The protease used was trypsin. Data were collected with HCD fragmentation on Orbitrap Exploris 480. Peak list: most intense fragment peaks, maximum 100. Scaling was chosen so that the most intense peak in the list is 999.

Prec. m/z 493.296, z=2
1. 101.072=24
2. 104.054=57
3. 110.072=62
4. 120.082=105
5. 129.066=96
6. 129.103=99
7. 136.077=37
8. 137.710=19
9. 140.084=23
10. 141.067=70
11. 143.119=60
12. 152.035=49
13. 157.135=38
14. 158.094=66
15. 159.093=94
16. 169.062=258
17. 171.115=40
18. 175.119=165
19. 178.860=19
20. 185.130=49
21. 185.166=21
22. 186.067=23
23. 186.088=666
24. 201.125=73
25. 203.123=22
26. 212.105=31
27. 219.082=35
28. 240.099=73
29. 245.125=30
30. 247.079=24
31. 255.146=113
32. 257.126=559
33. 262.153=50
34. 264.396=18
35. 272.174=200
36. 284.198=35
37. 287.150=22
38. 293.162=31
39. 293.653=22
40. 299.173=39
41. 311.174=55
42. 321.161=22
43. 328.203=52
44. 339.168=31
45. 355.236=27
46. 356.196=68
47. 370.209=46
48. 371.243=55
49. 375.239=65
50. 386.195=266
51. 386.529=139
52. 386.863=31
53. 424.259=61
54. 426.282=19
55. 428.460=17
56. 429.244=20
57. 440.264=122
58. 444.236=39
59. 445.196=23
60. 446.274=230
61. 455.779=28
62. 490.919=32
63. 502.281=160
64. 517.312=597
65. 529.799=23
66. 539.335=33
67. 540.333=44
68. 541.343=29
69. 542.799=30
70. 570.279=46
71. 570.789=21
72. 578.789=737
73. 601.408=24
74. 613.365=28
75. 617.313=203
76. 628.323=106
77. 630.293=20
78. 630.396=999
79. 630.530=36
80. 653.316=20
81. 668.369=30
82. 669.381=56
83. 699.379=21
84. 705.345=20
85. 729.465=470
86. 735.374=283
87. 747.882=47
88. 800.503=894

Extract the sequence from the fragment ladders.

Neutral precursor mass: 984.577 Da, from m/z 493.296 at charge 2+.

y ions: C-terminus first, starting mass water plus a proton (19.018):
y1 175.119: +156.101 = R
y2 262.153: +87.034 = S
y3 375.239: +113.086 = L/I
y4 446.274: +71.035 = A
y5 517.312: +71.038 = A
y6 630.396: +113.084 = L/I
y7 729.465: +99.069 = V
y8 800.503: +71.038 = A
Step from the last y ion to MH+: 185.08 = a gap that could be A + N, or G + Q

From a start of one proton (1.007), the b ions read from the N-terminal end:
b2 186.088: +185.081 = a gap that could be A + N, or G + Q
b3 257.126: +71.038 = A
b4 356.196: +99.070 = V

Combined: <185.081>AVLAALSR. These steps give only the mass of each gap. Leu and Ile weigh the same, so both are written L.

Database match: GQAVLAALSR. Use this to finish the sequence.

The gap of 185.081 is GQ, calculated 185.080.
Its calculated mass is 984.572 Da, and the precursor gives 984.577.

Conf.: confident, 99%
Explained peaks: {"imm(Q)": 101.072, "int(AV-CO)": 143.119, "int(LA-CO)": 157.135, "a2": 158.094, "b2-NH3": 169.062, "int(AV)": 171.115, "y1": 175.119, "int(LA)": 185.130, "b2": 186.088, "int(LS)": 201.125, "b3-NH3": 240.099, "y2-NH3": 245.125, "b3": 257.126, "y2": 262.153, "int(AVL)": 284.198, "int(QAV)": 299.173, "b4-NH3": 339.168, "int(AVLA)": 355.236, "b4": 356.196, "y3": 375.239, "y4-NH3": 429.244, "y4": 446.274, "y9-H2O++": 455.779, "y5": 517.312, "y6-NH3": 613.365, "y6": 630.396, "y7": 729.465, "y8": 800.503}